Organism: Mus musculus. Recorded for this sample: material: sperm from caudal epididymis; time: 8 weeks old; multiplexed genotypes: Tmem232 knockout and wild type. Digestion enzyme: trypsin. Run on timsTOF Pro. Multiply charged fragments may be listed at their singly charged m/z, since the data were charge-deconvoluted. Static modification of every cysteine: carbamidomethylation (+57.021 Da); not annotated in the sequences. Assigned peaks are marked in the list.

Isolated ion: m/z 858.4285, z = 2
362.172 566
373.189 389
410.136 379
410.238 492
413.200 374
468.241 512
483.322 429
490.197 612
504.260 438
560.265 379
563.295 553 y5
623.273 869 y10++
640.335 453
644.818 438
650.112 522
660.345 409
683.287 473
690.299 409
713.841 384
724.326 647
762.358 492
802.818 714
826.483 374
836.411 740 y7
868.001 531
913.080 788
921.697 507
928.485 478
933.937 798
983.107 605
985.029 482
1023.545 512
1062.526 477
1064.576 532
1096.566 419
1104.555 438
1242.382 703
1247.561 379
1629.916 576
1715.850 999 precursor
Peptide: ILIMFM(ox)DICSELSK (about even) or ILIM(ox)FMDICSELSK (less likely)
These differ only in where the modification sits.
Precursor neutral mass: 1714.842 Da